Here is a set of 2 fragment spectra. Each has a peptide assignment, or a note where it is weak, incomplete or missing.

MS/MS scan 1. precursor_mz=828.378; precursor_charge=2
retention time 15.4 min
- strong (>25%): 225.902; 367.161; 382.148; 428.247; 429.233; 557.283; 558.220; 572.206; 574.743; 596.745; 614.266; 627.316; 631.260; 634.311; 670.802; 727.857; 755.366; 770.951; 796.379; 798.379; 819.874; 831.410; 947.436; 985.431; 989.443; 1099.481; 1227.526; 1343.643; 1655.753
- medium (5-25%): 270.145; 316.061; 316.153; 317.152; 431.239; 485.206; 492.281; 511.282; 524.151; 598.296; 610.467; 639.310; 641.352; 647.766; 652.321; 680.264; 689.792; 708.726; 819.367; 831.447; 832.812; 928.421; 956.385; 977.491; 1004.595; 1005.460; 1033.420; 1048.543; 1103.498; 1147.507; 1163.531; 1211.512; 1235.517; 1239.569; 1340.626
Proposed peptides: no peptide assigned

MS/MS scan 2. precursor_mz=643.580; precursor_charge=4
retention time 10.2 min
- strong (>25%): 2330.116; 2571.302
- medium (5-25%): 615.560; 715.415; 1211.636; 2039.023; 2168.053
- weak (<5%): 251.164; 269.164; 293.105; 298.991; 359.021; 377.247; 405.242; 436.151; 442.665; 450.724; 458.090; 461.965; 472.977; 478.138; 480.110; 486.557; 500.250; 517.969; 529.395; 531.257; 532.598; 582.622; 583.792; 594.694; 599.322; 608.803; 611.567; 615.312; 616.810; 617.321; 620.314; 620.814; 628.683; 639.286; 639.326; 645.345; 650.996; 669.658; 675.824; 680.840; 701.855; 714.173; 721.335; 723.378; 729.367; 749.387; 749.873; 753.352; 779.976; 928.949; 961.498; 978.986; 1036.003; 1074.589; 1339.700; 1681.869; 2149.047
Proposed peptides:
1. LKYENELALHQSVESDVN(deam)GLRR [0.90]
Order taken from the database: E4-L7, S12-D16, V17-N18, G19-R22
What each peak is:
y4++	251.16
a3	377.25
b3	405.24
y8-NH3++	450.72
y5-NH3	599.32
y21++++	615.31
y21++++ iso1	615.56
y11++	616.81
parent-NH3++++	639.33
y12++	680.84
y6	715.42
y13++	749.39
b16++	928.95
b8	961.50
b18++	1036.00
b9	1074.59
b10	1211.64
b11	1339.70
y15	1681.87
y19-H2O	2149.05
y20	2330.12
parent	2571.30

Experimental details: Organism: Homo sapiens. Proteins were digested with trypsin. Which instrument and fragmentation? timsTOF Pro and CID.